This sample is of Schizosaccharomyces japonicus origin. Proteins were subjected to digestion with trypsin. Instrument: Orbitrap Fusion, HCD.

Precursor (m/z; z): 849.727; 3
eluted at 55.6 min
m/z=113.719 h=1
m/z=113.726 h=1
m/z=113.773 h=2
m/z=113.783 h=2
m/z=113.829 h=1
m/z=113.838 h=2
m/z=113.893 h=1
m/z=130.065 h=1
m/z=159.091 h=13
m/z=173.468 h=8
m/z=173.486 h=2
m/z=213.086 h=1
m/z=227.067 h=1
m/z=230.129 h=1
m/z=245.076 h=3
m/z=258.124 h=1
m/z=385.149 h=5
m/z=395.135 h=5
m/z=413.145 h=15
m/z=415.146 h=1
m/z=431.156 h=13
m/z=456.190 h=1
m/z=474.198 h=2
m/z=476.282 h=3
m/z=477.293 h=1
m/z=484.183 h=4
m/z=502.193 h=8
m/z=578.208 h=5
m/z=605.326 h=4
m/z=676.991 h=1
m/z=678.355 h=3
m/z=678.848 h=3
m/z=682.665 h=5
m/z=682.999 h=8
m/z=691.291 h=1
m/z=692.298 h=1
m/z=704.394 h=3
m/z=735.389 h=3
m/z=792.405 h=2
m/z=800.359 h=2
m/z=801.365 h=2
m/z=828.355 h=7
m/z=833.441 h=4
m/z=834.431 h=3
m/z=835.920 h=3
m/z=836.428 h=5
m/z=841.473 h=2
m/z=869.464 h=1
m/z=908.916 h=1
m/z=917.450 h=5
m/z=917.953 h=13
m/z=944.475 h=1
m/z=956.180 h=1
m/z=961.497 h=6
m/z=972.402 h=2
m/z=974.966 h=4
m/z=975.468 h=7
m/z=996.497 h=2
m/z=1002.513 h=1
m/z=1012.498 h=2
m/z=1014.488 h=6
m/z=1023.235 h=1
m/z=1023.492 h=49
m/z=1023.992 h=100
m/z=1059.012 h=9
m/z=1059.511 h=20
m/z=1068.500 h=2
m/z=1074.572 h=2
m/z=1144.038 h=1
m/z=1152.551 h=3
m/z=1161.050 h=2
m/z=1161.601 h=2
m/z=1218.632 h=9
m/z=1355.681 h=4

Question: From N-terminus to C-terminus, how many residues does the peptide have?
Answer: The peptide is 22 residues long.

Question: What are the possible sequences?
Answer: EDWAPDYSDLHGSIQEVETSLR
P(correct): 99%

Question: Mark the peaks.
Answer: y4 at 476.28; y5 at 605.33; y6 at 704.39; y7 at 833.44; y8 at 961.50; y9 at 1074.57; y10 at 1161.60; y11 at 1218.63; y12 at 1355.68; y12 2+ at 678.36; y14 2+ at 792.41; y15 2+ at 835.92; y16 2+ at 917.45; y17 2+ at 974.97; y18 2+ at 1023.49; y19 2+ at 1059.01; b2 at 245.08; b3 at 431.16; b4 at 502.19; y4-NH3 2+ at 230.13; y8-NH3 at 944.48; y18-H2O 2+ at 1014.49; b2-H2O at 227.07; b3-H2O at 413.15; b4-H2O at 484.18; a4 at 474.20; int(PD) at 213.09; int(WA) at 258.12; int(PDYSD) at 578.21; int(PDYSDL) at 691.29; Imm-W at 159.09; y15 2+ isotope at 836.43; y17 2+ isotope at 975.47; y18 2+ isotope at 1023.99; y19 2+ isotope at 1059.51

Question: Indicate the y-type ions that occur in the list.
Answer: y4, y5, y6, y7, y8, y9, y10, y11, y12, y14, y15, y16, y17, y18 and y19.

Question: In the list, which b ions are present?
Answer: b2, b3 and b4.